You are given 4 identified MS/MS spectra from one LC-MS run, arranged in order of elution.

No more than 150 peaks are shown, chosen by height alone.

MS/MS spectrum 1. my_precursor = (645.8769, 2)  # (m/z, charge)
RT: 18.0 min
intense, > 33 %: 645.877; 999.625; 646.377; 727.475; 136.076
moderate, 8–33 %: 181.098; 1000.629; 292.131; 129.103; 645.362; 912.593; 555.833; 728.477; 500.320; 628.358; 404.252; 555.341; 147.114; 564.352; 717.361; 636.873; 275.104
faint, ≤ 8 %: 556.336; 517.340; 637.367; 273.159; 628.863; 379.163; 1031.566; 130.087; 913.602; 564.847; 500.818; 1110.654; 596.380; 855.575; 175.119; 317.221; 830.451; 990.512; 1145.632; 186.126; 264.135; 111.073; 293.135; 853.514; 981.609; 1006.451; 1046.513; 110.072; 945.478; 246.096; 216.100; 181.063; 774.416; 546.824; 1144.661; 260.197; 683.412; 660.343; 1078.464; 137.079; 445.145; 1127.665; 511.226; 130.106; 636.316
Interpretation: YQSGKPIISGLK
Certainty: 0.99
Other candidates: -
Explained peaks:
y1+ 147.114
y2+ 260.197
y3+ 317.221
y4+ 404.252
y5+ 517.340
y7+ 727.475
y8+ 855.575
y9+ 912.593
y10+ 999.625
y10++ 500.320
y11+ 1127.665
y11++ 564.352
b2+ 292.131
b3+ 379.163
b7+ 774.416
b10+ 1031.566
b11+ 1144.661
y1-H2O+ 129.103
y1-NH3+ 130.087
y10-H2O+ 981.609
y11-NH3+ 1110.654
y11-H2O++ 555.341
y11-NH3++ 555.833
b2-NH3+ 275.104
a2+ 264.135
parent-H2O++ 636.873
parent-NH3++ 637.367
parent++ 645.877
GK internal 186.126
QS internal 216.100
SGK internal 273.159
immonium Y 136.076
y1-H2O+ isotope 130.106
immonium Y isotope 137.079
b2+ isotope 293.135
y10++ isotope 500.818
y11-NH3++ isotope 556.336
parent++ isotope 646.377
y7+ isotope 728.477
y9+ isotope 913.602
y10+ isotope 1000.629

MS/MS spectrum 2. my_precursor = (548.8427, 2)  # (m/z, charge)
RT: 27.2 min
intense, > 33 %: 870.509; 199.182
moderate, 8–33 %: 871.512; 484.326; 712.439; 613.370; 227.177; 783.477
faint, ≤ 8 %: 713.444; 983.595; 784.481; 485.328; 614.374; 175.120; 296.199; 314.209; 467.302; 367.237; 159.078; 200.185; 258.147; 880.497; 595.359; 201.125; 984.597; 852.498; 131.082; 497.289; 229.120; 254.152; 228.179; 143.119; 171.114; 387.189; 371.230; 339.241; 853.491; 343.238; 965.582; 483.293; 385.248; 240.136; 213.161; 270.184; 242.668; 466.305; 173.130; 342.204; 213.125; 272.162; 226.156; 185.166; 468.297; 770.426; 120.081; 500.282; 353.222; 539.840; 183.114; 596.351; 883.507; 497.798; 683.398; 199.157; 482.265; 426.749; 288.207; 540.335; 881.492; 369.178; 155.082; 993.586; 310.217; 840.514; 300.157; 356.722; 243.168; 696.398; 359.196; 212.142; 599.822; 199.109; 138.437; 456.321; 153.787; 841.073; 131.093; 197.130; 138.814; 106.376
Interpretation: LLSAVEPVIR
Certainty: 0.99
Other candidates: -
Explained peaks:
y1+ 175.120
y2+ 288.207
y4+ 484.326
y5+ 613.370
y6+ 712.439
y6++ 356.722
y7+ 783.477
y8+ 870.509
y9+ 983.595
b2+ 227.177
b3+ 314.209
b4+ 385.248
y4-NH3+ 467.302
y5-H2O+ 595.359
y8-H2O+ 852.498
y8-H2O++ 426.749
y9-H2O+ 965.582
y9-H2O++ 483.293
b3-H2O+ 296.199
b4-H2O+ 367.237
b5-H2O+ 466.305
a2+ 199.182
parent-H2O++ 539.840
parent-NH3++ 540.335
SA-CO internal 131.082
AV-CO internal 143.119
SA internal 159.078
AV internal 171.114
LS-CO internal 173.130
LS-H2O internal 183.114
VI-CO internal 185.166
PV internal 197.130
LS internal 201.125
VI internal 213.161
VE internal 229.120
SAV-H2O internal 240.136
LSA-H2O internal 254.152
SAV internal 258.147
LSA internal 272.162
AVE internal 300.157
PVI internal 310.217
LSAV internal 371.230
SAVE internal 387.189
a2+ isotope 200.185
b2+ isotope 228.179
y4+ isotope 485.328
y5+ isotope 614.374
y6+ isotope 713.444
y7+ isotope 784.481
y8+ isotope 871.512
y9+ isotope 984.597

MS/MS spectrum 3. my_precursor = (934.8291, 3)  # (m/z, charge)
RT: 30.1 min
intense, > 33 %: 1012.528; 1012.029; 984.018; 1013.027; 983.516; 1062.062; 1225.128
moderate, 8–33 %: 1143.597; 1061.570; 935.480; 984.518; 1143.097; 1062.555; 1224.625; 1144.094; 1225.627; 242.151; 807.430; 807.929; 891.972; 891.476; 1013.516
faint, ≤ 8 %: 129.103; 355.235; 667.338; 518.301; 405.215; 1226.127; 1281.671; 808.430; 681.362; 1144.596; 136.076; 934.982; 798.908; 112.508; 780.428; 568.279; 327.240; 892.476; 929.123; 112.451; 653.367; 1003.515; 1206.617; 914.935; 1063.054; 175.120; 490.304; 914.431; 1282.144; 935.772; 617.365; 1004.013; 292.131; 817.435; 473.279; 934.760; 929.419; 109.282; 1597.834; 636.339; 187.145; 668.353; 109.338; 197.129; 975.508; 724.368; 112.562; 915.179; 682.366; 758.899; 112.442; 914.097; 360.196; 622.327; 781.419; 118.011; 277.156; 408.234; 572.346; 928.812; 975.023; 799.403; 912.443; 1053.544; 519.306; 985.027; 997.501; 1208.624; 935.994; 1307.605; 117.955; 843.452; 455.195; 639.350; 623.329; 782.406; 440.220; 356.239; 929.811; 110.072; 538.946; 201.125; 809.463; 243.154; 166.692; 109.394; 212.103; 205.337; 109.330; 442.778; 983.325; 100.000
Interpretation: GALIYYVGPSPAPPGRPIGSAGPTTSYR
Certainty: 0.90
Other candidates: -
Explained peaks:
y1+ 175.120
y6+ 724.368
y12+ 1206.617
y15++ 758.899
y16++ 807.430
y18++ 891.476
y20++ 983.516
y21++ 1012.029
y22++ 1061.570
y23++ 1143.097
y24++ 1224.625
b3+ 242.151
b4+ 355.235
b5+ 518.301
b6+ 681.362
b7+ 780.428
y16-NH3++ 798.908
a4+ 327.240
a5+ 490.304
a6+ 653.367
IY internal 277.156
IYY internal 440.220
immonium Y 136.076
b3+ isotope 243.154
b4+ isotope 356.239
b5+ isotope 519.306
b6+ isotope 682.366
y16-NH3++ isotope 799.403
y16++ isotope 807.929
y16++ 2nd isotope 808.430
y18++ isotope 891.972
y18++ 2nd isotope 892.476
y20++ isotope 984.018
y20++ 2nd isotope 984.518
y20++ 3rd isotope 985.027
y21++ isotope 1012.528
y21++ 2nd isotope 1013.027
y23++ isotope 1143.597
y23++ 2nd isotope 1144.094
y23++ 3rd isotope 1144.596
y24++ isotope 1225.128
y24++ 2nd isotope 1225.627
y24++ 3rd isotope 1226.127

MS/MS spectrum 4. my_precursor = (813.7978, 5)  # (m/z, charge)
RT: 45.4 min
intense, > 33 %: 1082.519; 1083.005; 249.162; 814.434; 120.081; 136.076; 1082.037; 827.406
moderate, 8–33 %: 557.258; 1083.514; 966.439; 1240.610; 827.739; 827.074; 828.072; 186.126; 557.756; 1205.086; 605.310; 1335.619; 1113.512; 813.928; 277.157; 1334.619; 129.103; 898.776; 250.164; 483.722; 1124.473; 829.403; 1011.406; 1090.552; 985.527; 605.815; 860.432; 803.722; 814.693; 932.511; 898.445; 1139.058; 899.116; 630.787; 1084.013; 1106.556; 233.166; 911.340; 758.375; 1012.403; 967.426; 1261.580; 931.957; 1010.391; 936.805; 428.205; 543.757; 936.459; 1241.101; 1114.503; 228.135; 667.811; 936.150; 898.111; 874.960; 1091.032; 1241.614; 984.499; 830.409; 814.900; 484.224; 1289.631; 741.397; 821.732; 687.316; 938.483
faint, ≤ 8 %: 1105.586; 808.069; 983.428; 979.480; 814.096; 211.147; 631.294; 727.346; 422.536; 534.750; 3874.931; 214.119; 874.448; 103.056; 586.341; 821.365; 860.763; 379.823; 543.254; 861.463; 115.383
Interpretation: TGDPHSATAQFFINVADNGFLDHTGKNPQGWGYAVFGK
Certainty: 0.90
Other candidates: -
Explained peaks:
y7+ 741.397
y9+ 984.499
y11++ 605.310
y23+++ 827.074
y24++ 1289.631
y25+++ 898.111
b10+ 966.439
b10++ 483.722
b11+ 1113.512
b11++ 557.258
b12++ 630.787
b13++ 687.316
b16++ 829.403
y1-H2O+ 129.103
y2-H2O+ 186.126
y18-NH3++ 979.480
immonium F 120.081
immonium Y 136.076
b10++ isotope 484.224
b11++ isotope 557.756
y11++ isotope 605.815
b12++ isotope 631.294
y23+++ isotope 827.406
y23+++ 2nd isotope 827.739
y23+++ 3rd isotope 828.072
y25+++ isotope 898.445
y25+++ 2nd isotope 898.776
y25+++ 3rd isotope 899.116

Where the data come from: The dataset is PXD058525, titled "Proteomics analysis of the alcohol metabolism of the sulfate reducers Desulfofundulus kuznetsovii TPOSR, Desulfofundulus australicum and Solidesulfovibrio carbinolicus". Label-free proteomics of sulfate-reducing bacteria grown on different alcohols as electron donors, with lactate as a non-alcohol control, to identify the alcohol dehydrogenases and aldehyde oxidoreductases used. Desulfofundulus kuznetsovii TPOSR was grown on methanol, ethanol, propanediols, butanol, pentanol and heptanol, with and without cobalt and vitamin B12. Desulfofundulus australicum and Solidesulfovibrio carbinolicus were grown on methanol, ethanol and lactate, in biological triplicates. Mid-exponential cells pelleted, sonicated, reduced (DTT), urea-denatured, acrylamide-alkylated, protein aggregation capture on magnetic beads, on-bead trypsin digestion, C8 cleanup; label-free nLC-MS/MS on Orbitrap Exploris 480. Digested with trypsin. For these measurements the instrument was Orbitrap Exploris 480 and fragmentation was done by HCD.